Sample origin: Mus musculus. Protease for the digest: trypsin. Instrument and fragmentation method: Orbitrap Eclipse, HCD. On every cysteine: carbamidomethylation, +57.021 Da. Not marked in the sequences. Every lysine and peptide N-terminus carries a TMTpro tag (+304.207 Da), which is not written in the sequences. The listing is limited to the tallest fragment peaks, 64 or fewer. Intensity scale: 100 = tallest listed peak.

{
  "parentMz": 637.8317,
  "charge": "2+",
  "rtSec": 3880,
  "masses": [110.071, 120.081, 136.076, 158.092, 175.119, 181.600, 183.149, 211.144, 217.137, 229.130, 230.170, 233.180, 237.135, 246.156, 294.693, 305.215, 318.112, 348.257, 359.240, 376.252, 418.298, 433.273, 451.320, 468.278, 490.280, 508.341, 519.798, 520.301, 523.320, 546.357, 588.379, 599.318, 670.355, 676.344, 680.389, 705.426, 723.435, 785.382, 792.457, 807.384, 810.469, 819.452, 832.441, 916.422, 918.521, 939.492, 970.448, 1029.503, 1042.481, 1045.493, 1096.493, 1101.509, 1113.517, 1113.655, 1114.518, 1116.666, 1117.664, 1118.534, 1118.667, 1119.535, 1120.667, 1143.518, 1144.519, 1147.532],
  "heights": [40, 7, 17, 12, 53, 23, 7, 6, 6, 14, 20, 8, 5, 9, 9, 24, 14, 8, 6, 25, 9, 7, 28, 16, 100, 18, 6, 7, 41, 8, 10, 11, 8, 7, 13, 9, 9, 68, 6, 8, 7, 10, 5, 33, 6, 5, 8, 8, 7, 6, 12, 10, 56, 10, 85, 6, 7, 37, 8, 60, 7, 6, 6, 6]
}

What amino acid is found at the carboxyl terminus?
The residue is arginine (R).

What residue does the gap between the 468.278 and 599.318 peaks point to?
gap=131.040; residue=methionine (M); residue mass=131.040

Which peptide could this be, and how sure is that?
YMADMIAR
Estimated confidence: confident
Alternative assignments: none in contention

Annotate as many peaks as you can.
- 175.119: y1
- 246.156: y2
- 359.240: y3
- 490.280: y4
- 676.344: y6
- 807.384: y7
- 468.278: b1
- 599.318: b2
- 670.355: b3
- 785.382: b4
- 916.422: b5
- 1029.503: b6
- 158.092: y1-NH3
- 229.130: y2-NH3
- 318.112: internal MAD
- 136.076: imm(Y)
- 305.215: tag ion